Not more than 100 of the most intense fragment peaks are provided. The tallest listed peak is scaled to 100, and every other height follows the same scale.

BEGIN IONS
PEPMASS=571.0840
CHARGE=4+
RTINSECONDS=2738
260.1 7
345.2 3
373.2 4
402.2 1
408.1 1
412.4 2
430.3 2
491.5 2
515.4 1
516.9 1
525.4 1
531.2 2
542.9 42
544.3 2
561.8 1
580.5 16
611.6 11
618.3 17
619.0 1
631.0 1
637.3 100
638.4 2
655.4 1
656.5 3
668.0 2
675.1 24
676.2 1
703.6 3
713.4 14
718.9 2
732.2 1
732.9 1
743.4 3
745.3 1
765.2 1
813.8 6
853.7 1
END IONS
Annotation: b3 (260.1) | b4 (373.2) | b5 (430.3) | y16+++ (542.9) | y17+++ (580.5) | y12++ (611.6) | y18+++ (618.3) | y19+++ (637.3) | b7 (656.5) | y20+++ (675.1) | y21+++ (713.4) | y16++ (813.8)
Best match: SGDLGILPGHIPTVAPLKIGAVR (very strong)
Modified residues: none; Calculated monoisotopic mass: 2280.3318 Da; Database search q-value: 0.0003; Neutral mass: 2280.307 Da; Cleavage: one end was not made by the enzyme; Order not shown by the fragments: S1-G2, P8-I11, P12-R23

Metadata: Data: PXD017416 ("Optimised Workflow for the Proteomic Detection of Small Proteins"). The sample was taken from Bacillus subtilis subsp. subtilis str. 168. Sample details: strain: 168 trp+; material: cells (intracellular proteins); extract: Arg-C digest; method: LTQ Orbitrap Elite, CID. Fragmented by CID. Fragment m/z values are accurate only to about 0.5.